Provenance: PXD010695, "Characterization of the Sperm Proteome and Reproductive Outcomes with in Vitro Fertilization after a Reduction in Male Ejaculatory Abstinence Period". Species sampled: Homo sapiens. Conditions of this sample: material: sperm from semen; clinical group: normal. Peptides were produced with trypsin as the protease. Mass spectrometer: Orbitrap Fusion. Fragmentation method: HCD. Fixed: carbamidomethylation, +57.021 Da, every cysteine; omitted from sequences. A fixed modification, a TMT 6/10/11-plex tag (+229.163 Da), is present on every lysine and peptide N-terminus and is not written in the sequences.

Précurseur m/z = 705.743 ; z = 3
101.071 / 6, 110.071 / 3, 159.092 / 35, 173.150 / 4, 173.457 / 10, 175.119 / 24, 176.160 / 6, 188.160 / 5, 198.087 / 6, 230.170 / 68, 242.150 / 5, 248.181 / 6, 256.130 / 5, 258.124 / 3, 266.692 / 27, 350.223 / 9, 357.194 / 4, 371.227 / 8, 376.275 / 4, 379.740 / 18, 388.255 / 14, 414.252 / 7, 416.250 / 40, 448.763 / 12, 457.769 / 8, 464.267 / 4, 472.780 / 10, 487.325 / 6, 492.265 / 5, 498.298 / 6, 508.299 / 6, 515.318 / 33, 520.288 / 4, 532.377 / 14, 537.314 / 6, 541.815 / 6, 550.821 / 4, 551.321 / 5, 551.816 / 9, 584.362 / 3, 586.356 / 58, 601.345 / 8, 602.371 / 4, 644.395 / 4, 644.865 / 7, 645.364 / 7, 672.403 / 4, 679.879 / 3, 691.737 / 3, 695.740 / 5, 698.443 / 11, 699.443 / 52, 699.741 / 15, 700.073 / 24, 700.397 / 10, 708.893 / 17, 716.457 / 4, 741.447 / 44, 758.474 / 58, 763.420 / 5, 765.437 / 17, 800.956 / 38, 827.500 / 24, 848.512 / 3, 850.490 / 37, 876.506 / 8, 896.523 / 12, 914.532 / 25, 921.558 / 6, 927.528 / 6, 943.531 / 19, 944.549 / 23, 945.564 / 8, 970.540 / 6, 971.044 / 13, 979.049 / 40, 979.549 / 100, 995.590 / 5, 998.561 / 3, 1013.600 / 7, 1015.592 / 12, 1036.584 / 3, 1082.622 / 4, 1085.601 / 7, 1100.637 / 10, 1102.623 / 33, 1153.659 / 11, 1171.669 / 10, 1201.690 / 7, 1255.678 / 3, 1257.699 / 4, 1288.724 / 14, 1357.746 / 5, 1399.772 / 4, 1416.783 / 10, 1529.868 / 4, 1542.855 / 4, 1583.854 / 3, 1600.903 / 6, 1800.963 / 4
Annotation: 175.119: y1 +R, 532.377: y2 +K, 266.692: y2++, 758.474: y4 +PE, 379.740: y4++, 944.549: y5 +W, 472.780: y5++, 1015.592: y6 +A, 508.299: y6++, 1102.623: y7 +S, 551.816: y7++, 1201.690: y8 +V, 601.345: y8++, 1288.724: y9 +S, 644.865: y9++, 1416.783: y10 +Q, 708.893: y10++, 1529.868: y11 +I, 765.437: y11++, 1600.903: y12 +A, 800.956: y12++, 850.490: y13++ +V, 416.250: b1 +W, 515.318: b2 +V, 586.356: b3 +A, 699.443: b4 +I, 827.500: b5 +Q, 914.532: b6 +S, 1013.600: b7 +V, 1100.637: b8 +S, 1171.669: b9 +A, 1357.746: b10 +W, 1583.854: b12 +PE, 644.395: y3-NH3, 741.447: y4-NH3, 371.227: y4-NH3++, 927.528: y5-NH3, 464.267: y5-NH3++, 998.561: y6-NH3, 1085.601: y7-NH3, 896.523: b6-H2O, 995.590: b7-H2O, 1082.622: b8-H2O, 1153.659: b9-H2O, 388.255: a1, 487.325: a2, 699.741: parent-H2O+++, 700.073: parent-NH3+++, 242.150: int IQ, 258.124: int AW, 584.362: int PEK, 101.071: imm(Q), 159.092: imm(W), 230.170: tag ion, 645.364: y9++ isotope
Proposed peptide: WVAIQSVSAWPEKR [very strong]
Modifications: only the fixed ones
Calculated monoisotopic mass: 2114.2042 Da
Matched intensity: 71%
Cleavages seen: 12 of 13
Species: Homo sapiens
Measured neutral mass: 2114.207 Da
Order not fixed by the main ion series: P11-E12